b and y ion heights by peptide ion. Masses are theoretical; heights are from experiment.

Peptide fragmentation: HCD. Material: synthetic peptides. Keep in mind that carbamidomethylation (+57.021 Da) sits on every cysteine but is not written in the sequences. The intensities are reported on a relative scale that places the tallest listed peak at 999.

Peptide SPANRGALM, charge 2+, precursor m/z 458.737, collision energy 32
732.382:999 <y7>
654.332:640 <b7>
150.058:568 <y1>
415.221:372 <y8++>
661.345:367 <y6>
185.092:310 <b2>
767.416:226 <b8>
263.142:175 <y2>
327.670:166 <b7++>
829.435:120 <y8>
547.302:53 <y5>
256.129:51 <b3>
526.273:39 <b5>

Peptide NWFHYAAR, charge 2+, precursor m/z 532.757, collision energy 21
764.384:999 <y6>
617.315:618 <y5>
301.130:455 <b2>
475.735:297 <y7++>
480.257:275 <y4>
382.696:262 <y6++>
448.198:246 <b3>
585.257:112 <b4>
317.193:92 <y3>
309.161:57 <y5++>
175.119:53 <y1>
748.320:47 <b5>
890.394:38 <b7>
819.357:28 <b6>
246.156:21 <y2>
950.463:10 <y7>

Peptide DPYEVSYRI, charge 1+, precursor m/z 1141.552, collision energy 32
1026.526:999 <y8>
505.193:56 <b4>
637.367:45 <y5>
604.261:29 <b5>
1010.458:20 <b8>
376.150:19 <b3>
691.293:15 <b6>
538.298:12 <y4>
929.473:11 <y7>
288.203:10 <y2>
451.266:9 <y3>
213.087:6 <b2>
766.409:5 <y6>

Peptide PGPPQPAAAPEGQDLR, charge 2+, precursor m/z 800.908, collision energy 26
723.870:999 <y14++>
1124.569:260 <y11>
477.246:152 <b5>
288.203:131 <y2>
814.405:114 <y7>
752.381:100 <y15++>
1349.681:73 <y13>
787.410:71 <b9>
885.442:60 <y8>
155.081:50 <b2>
1313.612:48 <b14>
716.373:40 <b8>
956.480:33 <y9>
252.134:32 <b3>
588.310:28 <y5>
645.336:19 <b7>
675.344:16 <y13++>
349.187:15 <b4>
175.119:14 <y1>
1027.517:13 <y10>
1252.628:12 <y12>
1013.505:12 <b11>
574.298:9 <b6>
403.230:6 <y3>
626.818:4 <y12++>
562.788:3 <y11++>
1426.696:3 <b15>
1198.585:2 <b13>

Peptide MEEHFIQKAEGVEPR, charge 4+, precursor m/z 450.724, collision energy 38
272.172:999 <y2>
557.304:423 <y5>
757.384:320 <y7>
686.347:313 <y6>
175.119:254 <y1>
885.479:100 <y8>
401.214:98 <y3>
500.283:68 <y4>
527.192:41 <b4>
443.243:39 <y8++>
637.349:26 <y11++>
674.260:26 <b5>
787.344:24 <b6>
1013.537:24 <y9>
470.921:20 <y12+++>
261.090:19 <b2>
915.403:17 <b7>
136.589:17 <y2++>
1126.621:14 <y10>
507.272:14 <y9++>
563.814:13 <y10++>
434.205:12 <b11+++>
705.878:11 <y12++>
458.205:7 <b7++>
1273.690:6 <y11>

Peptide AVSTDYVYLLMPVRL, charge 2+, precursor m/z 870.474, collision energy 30
1004.596:999 <y8>
484.324:909 <y4>
615.365:743 <y5>
728.449:597 <y6>
841.533:407 <y7>
1103.665:397 <y9>
171.113:345 <b2>
1266.728:255 <y10>
132.102:194 <y1>
1381.755:173 <y11>
637.283:160 <b6>
258.145:136 <b3>
1569.834:134 <y13>
288.203:114 <y2>
474.219:71 <b5>

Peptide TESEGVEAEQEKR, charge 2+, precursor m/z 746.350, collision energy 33
889.437:999 <y7>
1045.527:954 <y9>
231.098:785 <b2>
631.305:681 <y11++>
1261.602:669 <y11>
760.395:660 <y6>
303.214:315 <y2>
175.119:213 <y1>
523.267:207 <y9++>
988.506:206 <y8>
318.130:162 <b3>

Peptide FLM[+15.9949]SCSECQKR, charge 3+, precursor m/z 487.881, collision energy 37
175.119:999 <y1>
807.378:664 <y6>
591.303:520 <y4>
527.724:399 <y8++>
1054.440:381 <y8>
967.408:306 <y7>
484.208:289 <y7++>
720.346:280 <y5>
261.160:191 <b2>
303.214:179 <y2>
601.242:160 <y9++>
431.272:115 <y3>
404.193:112 <y6++>
408.195:95 <b3>
657.784:69 <y10++>
296.155:69 <y4++>

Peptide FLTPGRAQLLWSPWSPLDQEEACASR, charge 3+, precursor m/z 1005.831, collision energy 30
1275.563:999 <y11>
1370.758:440 <b12>
638.285:407 <y11++>
1362.595:363 <y12>
1065.427:342 <y9>
1097.647:337 <b10>
950.400:335 <y8>
823.367:321 <y14++>
1283.726:285 <b11>
564.256:193 <y5>
261.160:180 <b2>
693.298:171 <y6>
822.341:166 <y7>
681.801:156 <y12++>
984.562:138 <b9>
871.478:135 <b8>
1645.728:122 <y14>
1327.643:121 <y23++>
493.219:118 <y4>
1178.511:93 <y10>
866.883:91 <y15++>
685.883:87 <b12++>
362.207:85 <b3>
333.188:72 <y3>
175.119:61 <y1>
1548.675:60 <y13>
262.151:55 <y2>
870.965:49 <b15++>
642.367:48 <b11++>
734.409:44 <b13++>
1378.167:39 <y24++>
1740.922:33 <b15>
549.327:33 <b10++>
672.383:29 <b6>
1732.760:28 <y15>
1653.890:24 <b14>
492.785:16 <b9++>
827.449:14 <b14++>